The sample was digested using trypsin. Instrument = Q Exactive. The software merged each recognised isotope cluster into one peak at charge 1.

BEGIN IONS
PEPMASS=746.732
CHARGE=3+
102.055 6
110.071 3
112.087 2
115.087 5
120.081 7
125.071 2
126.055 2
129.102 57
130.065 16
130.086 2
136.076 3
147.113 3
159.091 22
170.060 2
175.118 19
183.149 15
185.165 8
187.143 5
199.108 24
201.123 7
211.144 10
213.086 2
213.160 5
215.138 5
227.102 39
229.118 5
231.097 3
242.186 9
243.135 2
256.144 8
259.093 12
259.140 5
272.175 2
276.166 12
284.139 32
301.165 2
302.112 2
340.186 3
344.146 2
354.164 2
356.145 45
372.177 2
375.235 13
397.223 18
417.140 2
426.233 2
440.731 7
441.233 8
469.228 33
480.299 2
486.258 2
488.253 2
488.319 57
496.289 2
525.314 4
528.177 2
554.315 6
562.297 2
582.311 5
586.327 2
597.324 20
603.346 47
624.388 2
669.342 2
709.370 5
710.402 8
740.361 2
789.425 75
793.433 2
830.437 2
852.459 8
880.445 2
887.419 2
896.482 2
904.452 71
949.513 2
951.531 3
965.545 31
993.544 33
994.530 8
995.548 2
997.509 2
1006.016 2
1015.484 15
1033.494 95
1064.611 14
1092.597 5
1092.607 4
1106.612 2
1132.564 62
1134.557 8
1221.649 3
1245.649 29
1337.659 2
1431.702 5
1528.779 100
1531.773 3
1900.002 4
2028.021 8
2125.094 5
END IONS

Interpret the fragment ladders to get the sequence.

The neutral mass of the precursor (m/z 746.732, 3+) is 2237.174 Da.

y ions: C-terminus first, starting mass water plus a proton (19.018):
y1 175.118: +156.100 = R
y2 276.166: +101.048 = T
y3 375.235: +99.069 = V
y4 488.319: +113.084 = L/I
y5 603.346: +115.027 = D
y6 789.425: +186.079 = W
y7 904.452: +115.027 = D
y8 1033.494: +129.042 = E
y9 1132.564: +99.070 = V
y10 1245.649: +113.085 = L/I
y12 1528.779: +283.130 = a gap that may be P + W (this step gives no order)
y(n) 2125.094: +596.315 = a gap (residues unknown)
Interval from the last y ion to the full peptide (MH+): 113.09 = L/I

b ladder (N-terminus first), start = proton (1.007):
b2 211.144: +210.137 = a gap that may be L/I + P (this step gives no order)
b3 340.186: +129.042 = E
b4 469.228: +129.042 = E
b5 582.311: +113.083 = L/I
b6 710.402: +128.091 = K
b8 993.544: +283.142 = a gap that may be P + W (this step gives no order)
b9 1106.612: +113.068 = L/I

Across the two ladders, b 211.144 to the complement of y 2125.094: 97.05 = P

So far the sequence reads LPEELK(283.142 Da)LVEDWDLVTR, with masses in place of the unread parts. Leu and Ile weigh the same, so both are written L.

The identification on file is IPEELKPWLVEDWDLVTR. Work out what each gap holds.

PW accounts for the 283.142 gap (calc. 283.132).
The peptide's calculated mass is 2237.173 Da.

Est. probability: 0.99
Fragment assignments: 175.118 is y1, 276.166 is y2, 375.235 is y3, 488.319 is y4, 603.346 is y5, 789.425 is y6, 904.452 is y7, 1033.494 is y8, 1132.564 is y9, 1245.649 is y10, 1528.779 is y12, 2028.021 is y16, 2125.094 is y17, 211.144 is b2, 340.186 is b3, 469.228 is b4, 582.311 is b5, 710.402 is b6, 993.544 is b8, 1106.612 is b9, 259.140 is y2-NH3, 887.419 is y7-NH3, 1015.484 is y8-H2O, 1006.016 is y16-NH3++, 183.149 is a2, 441.233 is a4, 554.315 is a5, 965.545 is a8, 185.165 is int(LV-CO), 199.108 is int(PE-CO), 201.123 is int(VT), 213.160 is int(LV), 215.138 is int(EL-CO), 227.102 is int(PE), 229.118 is int(VE), 231.097 is int(EE-CO), 242.186 is int(LK), 243.135 is int(EL), 256.144 is int(PW-CO), 259.093 is int(EE), 284.139 is int(PW), 302.112 is int(DW), 344.146 is int(VED), 354.164 is int(EEL-H2O), 356.145 is int(PEE), 372.177 is int(EEL), 397.223 is int(PWL), 417.140 is int(DWD), 496.289 is int(PWLV), 525.314 is int(LKPW), 597.324 is int(PEELK), 740.361 is int(PWLVED), 102.055 is immonium E, 112.087 is immonium R-NH3, 159.091 is immonium W